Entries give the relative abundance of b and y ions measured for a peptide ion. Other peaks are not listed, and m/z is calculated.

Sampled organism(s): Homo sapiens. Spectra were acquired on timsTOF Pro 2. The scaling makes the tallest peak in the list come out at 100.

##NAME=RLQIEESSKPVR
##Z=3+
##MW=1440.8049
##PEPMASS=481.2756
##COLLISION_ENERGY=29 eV
                MZ Relative intensity         annotation
           337.203              100.0               y6++
           643.359               86.4              y11++
           769.420               81.8                 b6
           673.399               78.5                 y6
           802.442               68.2                 y7
           371.240               65.4                 y3
           274.187               64.9                 y2
           398.251               60.7                 b3
          1071.579               58.0                 b9
           856.452               50.0                 b7
           586.367               47.7                 y5
           640.378               47.7                 b5
           586.817               46.7              y10++
           931.484               46.7                 y8
           943.484               40.2                 b8
           499.335               37.8                 y4
          1172.627               32.3                y10
           511.335               27.6                 b4
           401.725               24.3               y7++
END

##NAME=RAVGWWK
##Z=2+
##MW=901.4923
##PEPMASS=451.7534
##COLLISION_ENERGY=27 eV
                MZ Relative intensity         annotation
           327.214              100.0                 b3
           570.315               87.7                 b5
           576.293               76.9                 y4
           756.394               63.3                 b6
           519.271               49.7                 y3
           746.398               44.2                 y6
END

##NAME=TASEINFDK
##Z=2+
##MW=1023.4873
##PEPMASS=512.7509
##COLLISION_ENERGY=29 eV
                MZ Relative intensity         annotation
           636.335              100.0                 y5
           409.208               81.7                 y3
           765.378               74.5                 y6
           852.410               68.0                 y7
           389.167               65.4                 b4
           523.251               62.1                 y4
           923.447               58.2                 y8
END